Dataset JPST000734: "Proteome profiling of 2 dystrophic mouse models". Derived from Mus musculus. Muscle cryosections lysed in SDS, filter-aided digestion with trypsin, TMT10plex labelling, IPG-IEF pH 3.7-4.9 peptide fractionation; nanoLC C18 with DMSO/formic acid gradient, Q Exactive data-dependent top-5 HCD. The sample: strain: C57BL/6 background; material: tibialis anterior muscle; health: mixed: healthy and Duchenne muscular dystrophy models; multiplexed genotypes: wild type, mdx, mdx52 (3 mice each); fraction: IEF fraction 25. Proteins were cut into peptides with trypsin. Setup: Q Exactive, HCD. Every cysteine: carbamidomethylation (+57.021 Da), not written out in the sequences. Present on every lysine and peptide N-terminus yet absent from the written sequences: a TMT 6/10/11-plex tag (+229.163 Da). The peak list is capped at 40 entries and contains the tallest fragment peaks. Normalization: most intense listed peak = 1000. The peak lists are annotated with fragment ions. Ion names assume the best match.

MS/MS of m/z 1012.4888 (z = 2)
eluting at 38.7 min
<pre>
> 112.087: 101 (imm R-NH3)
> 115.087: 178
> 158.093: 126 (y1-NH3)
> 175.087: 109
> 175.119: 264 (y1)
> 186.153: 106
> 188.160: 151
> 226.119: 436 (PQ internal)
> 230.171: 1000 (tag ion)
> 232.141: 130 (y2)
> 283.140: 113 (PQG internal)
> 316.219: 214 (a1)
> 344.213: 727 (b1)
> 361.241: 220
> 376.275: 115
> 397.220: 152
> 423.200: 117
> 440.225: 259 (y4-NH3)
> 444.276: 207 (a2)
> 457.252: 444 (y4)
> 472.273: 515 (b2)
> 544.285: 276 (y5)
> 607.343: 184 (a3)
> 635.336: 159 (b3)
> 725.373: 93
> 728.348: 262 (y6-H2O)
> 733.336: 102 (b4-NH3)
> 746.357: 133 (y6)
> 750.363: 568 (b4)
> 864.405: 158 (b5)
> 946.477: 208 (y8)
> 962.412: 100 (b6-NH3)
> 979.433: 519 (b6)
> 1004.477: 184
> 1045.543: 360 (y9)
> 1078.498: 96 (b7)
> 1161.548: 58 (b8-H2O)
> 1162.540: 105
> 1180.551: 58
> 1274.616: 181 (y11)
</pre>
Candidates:
* NQYDNDVTVW[+15.9949]SPQGR (0.90)
Molecular formula: C84[13C]4H131N24[15N]O30
Mass error: +1.6 ppm
Matched intensity: 83%
Protein match: Proteasome subunit alpha type-1 (Psma1, Q9R1P4)
Protein positions: 4-18
Organism: Mus musculus
Observed mass: 2022.963 Da
Order not shown by the fragments: T8-V9, P12-Q13